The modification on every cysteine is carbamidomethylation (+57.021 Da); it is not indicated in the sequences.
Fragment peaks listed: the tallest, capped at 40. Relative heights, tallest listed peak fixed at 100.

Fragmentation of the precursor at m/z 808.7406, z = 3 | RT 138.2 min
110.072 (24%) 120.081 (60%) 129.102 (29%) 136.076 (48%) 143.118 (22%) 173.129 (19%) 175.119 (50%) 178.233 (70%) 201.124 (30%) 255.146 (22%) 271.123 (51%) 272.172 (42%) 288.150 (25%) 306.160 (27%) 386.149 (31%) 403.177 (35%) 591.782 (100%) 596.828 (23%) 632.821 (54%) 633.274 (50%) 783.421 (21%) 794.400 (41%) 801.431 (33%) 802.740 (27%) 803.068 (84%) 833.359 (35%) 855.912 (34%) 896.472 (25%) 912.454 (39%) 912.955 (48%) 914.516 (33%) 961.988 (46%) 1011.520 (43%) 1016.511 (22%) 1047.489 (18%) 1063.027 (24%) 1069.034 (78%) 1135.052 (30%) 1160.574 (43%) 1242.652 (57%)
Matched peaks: int LS-CO (173.129), y1 (175.119), int LS (201.124), y2-NH3 (255.146), b2-NH3 (271.123), y2 (272.172), b2 (288.150), b3-NH3 (386.149), b3 (403.177), b11 2+ (632.821), y5 (633.274), b7-H2O (783.421), b7 (801.431), precursor-H2O 3+ (802.740), precursor-NH3 3+ (803.068), y7 (833.359), y15 2+ (855.912), b16 2+ (896.472), y16 2+ (912.454), y16 2+ 13C (912.955), b8 (914.516), y17 2+ (961.988), y18 2+ (1011.520), y9 (1047.489), y19 2+ (1069.034), y10 (1160.574)
Call: MRDVVLSIVNDLTIAESNCPR with a sodium ion in place of a proton (+21.982 Da); the site is not settled
Match confidence: 90%
Next best: none
From protein: Collagen alpha-3(VI) chain (COL6A3, P12111)
Observed mass: 2423.200 Da

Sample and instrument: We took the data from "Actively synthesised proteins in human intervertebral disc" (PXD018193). Sampled organism(s): Homo sapiens. Sample details: material: nucleus pulposus; clinical group: adolescent idiopathic scoliosis (young, non-degenerated); treatment: ex vivo explant culture with heavy arginine and lysine in hypoxia (1% oxygen); time: 7 days; medium: arginine- and lysine-free alpha-MEM with 10% dialysed FBS, Arg6 and Lys4. Digestion was done with trypsin. Instrument: Orbitrap Fusion Lumos (fragmentation by HCD).